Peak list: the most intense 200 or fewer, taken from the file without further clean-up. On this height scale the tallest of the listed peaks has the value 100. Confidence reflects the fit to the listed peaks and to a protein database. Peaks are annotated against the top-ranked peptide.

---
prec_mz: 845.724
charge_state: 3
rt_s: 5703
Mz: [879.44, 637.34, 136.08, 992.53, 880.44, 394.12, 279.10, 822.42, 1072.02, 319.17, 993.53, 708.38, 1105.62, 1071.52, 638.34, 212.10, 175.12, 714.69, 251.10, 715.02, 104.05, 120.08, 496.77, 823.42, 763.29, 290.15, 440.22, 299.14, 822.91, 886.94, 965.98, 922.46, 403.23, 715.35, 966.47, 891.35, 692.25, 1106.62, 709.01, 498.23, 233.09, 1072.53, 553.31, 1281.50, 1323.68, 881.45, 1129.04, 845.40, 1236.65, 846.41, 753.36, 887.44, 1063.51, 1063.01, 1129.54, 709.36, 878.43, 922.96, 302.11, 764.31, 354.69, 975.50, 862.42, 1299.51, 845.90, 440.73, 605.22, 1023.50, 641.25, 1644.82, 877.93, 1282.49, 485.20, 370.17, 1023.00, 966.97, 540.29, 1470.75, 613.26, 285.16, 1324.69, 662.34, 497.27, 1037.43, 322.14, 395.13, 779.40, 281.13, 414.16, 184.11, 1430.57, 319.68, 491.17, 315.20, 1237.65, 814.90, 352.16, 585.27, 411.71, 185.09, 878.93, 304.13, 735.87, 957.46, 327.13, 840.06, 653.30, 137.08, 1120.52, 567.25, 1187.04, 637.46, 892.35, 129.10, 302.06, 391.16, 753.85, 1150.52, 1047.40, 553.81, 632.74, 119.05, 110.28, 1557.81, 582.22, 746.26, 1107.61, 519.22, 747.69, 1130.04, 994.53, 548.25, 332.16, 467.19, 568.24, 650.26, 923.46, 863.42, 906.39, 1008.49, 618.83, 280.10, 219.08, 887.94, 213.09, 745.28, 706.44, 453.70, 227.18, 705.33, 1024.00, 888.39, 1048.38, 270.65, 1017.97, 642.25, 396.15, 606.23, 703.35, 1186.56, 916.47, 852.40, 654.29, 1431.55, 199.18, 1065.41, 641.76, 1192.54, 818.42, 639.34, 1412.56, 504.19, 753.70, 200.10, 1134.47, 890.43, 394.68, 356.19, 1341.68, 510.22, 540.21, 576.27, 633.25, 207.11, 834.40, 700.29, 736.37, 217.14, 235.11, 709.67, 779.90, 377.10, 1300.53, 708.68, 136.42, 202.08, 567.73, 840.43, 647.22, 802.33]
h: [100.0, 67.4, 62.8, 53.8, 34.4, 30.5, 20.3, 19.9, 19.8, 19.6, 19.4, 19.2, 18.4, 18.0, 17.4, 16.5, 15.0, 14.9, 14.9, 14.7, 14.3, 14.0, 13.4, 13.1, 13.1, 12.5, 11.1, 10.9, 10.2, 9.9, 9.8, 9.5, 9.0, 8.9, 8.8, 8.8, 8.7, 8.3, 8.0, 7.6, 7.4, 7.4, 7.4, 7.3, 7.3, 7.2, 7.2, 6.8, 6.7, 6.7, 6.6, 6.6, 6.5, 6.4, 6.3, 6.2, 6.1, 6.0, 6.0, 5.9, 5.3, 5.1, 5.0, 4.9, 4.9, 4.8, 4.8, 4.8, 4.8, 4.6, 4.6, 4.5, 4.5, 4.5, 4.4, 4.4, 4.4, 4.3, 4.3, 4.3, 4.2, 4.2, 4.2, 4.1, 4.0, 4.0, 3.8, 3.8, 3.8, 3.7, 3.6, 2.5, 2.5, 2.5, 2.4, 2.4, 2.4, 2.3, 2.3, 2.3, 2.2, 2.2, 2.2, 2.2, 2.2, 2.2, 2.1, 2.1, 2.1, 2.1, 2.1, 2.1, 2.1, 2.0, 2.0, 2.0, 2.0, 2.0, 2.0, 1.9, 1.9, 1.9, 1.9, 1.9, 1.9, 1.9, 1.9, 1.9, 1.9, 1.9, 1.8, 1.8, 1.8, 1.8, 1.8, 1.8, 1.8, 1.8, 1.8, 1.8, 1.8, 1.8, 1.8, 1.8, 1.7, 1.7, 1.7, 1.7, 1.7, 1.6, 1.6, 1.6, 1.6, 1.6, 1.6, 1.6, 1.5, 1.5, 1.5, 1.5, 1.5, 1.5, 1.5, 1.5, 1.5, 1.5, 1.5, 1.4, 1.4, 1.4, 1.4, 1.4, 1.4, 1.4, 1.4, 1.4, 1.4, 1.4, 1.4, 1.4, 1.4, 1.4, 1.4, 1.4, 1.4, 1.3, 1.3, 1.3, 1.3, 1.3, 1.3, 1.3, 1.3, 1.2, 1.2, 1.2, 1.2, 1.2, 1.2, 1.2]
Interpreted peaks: immonium M (104.05), immonium F (120.08), immonium Y (136.08), immonium Y isotope (137.08), y(1) (175.12), internal PN-CO (184.11), internal DP-CO (185.09), internal LL-CO (199.18), internal AQ (200.10), internal NS (202.08), internal PN (212.10), internal DP (213.09), internal SM (219.08), internal LL (227.18), a(2) (251.10), y(4)²⁺ (270.65), b(2) (279.10), b(2) isotope (280.10), internal PNS-H2O (281.13), internal LGN (285.16), y(2) (290.15), internal PNS (299.14), internal SSF-H2O (304.13), y(5)²⁺ (319.17), y(5)²⁺ isotope (319.68), internal SSF (322.14), internal DPN (327.13), internal SML (332.16), y(6)²⁺ (354.69), internal LGNA (356.19), internal PNSA (370.17), b(3) (394.12), b(3) isotope (395.13), y(3) (403.23), y(7)²⁺ (411.71), internal DPNS (414.16), y(8)²⁺ (440.22), y(8)²⁺ isotope (440.73), b(4) (491.17), y(9)²⁺ (496.77), y(9)²⁺ isotope (497.27), internal PNSAQ (498.23), y(4) (540.29), y(10)²⁺ (553.31), y(10)²⁺ isotope (553.81), internal PNSAQS (585.27), b(5) (605.22), b(5) isotope (606.23), y(11)²⁺ (618.83), y(5) (637.34), y(5) isotope (638.34), y(5) 2nd isotope (639.34), y(12)²⁺ (662.34), b(6) (692.25), y(6) (708.38), y(20)³⁺ (714.69), y(20)³⁺ isotope (715.02), y(20)³⁺ 2nd isotope (715.35), y(13)²⁺ (735.87), y(13)²⁺ isotope (736.37), b(7)-H2O (745.28), b(7)-NH3 (746.26), b(7) (763.29), y(14)²⁺ (779.40), y(14)²⁺ isotope (779.90), y(7) (822.42), y(15)²⁺ (822.91), y(7) isotope (823.42), p-NH3³⁺ (840.06), y(8)-NH3 (862.42), y(8)-NH3 isotope (863.42), y(16)-H2O²⁺ (877.93), y(16)-NH3²⁺ (878.43), y(16)-NH3²⁺ isotope (878.93), y(8) (879.44), y(8) isotope (880.44), y(8) 2nd isotope (881.45), y(16)²⁺ (886.94), y(16)²⁺ isotope (887.44), y(16)²⁺ 2nd isotope (887.94), b(8) (891.35), y(17)²⁺ (922.46), y(17)²⁺ isotope (922.96), y(17)²⁺ 2nd isotope (923.46), y(18)-NH3²⁺ (957.46), y(18)²⁺ (965.98), y(18)²⁺ isotope (966.47), y(18)²⁺ 2nd isotope (966.97), y(9)-NH3 (975.50), y(9) (992.53), y(9) isotope (993.53), y(9) 2nd isotope (994.53), y(19)²⁺ (1023.00), y(19)²⁺ isotope (1023.50), y(19)²⁺ 2nd isotope (1024.00), b(10)-H2O (1047.40), b(10)-NH3 (1048.38), y(20)-NH3²⁺ (1063.01), y(20)-NH3²⁺ isotope (1063.51), b(10) (1065.41), y(20)²⁺ (1071.52), y(20)²⁺ isotope (1072.02), y(20)²⁺ 2nd isotope (1072.53), y(10) (1105.62), y(10) isotope (1106.62), y(21)-NH3²⁺ (1120.52), y(21)²⁺ (1129.04), y(21)²⁺ isotope (1129.54), y(21)²⁺ 2nd isotope (1130.04), y(22)²⁺ (1186.56), y(11) (1236.65), y(11) isotope (1237.65), b(12)-H2O (1281.50), b(12) (1299.51), y(12) (1323.68), y(12) isotope (1324.69), b(13)-H2O (1412.56), y(13) (1470.75), y(15) (1644.82)
Putative peptide: YDDPNSAQSSFSMLLGNAPHLDR (0.99)
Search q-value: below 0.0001 | Residues whose order the peaks leave open: none

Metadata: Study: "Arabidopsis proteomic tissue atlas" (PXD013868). organism=Arabidopsis thaliana. Cleavage enzyme: trypsin. Instrument: Q Exactive HF; fragmentation: HCD.